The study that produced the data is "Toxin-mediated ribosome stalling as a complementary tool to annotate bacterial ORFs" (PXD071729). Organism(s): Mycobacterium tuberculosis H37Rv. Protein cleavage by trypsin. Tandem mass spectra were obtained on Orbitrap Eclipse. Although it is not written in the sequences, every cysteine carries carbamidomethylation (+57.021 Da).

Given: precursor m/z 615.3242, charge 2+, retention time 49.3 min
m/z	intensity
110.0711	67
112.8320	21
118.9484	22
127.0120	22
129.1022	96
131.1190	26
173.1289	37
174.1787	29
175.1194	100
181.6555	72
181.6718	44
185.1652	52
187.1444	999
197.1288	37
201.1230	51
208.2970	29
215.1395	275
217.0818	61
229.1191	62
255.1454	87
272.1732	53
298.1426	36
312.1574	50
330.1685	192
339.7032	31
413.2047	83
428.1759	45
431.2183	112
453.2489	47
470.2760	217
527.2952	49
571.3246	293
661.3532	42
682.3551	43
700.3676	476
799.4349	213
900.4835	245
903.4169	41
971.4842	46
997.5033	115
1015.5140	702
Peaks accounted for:
| m/z | ion |
|---|---|
| 175.12 | y1 +R |
| 272.17 | y2 +P |
| 470.28 | y4 +PT |
| 571.32 | y5 +T |
| 700.37 | y6 +E |
| 799.43 | y7 +V |
| 900.48 | y8 +T |
| 1015.51 | y9 +D |
| 215.14 | b2 +TL |
| 330.17 | b3 +D |
| 431.22 | b4 +T |
| 255.15 | y2-NH3 |
| 453.25 | y4-NH3 |
| 682.36 | y6-H2O |
| 997.50 | y9-H2O |
| 197.13 | b2-H2O |
| 312.16 | b3-H2O |
| 413.20 | b4-H2O |
| 187.14 | a2 |
| 173.13 | internal TV-CO |
| 201.12 | internal TV |
| 217.08 | internal DT |
| 229.12 | internal LD |
First choice: TLDTVETPTPR - 0.99
Calculated mass: 1228.6299 Da
Explained intensity: 85%
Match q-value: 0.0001
Source protein: Transcriptional regulator Rv0485 (Rv0485, P9WKV1)
Residues: 130-140
Order taken from the database: T1-L2, P8-T9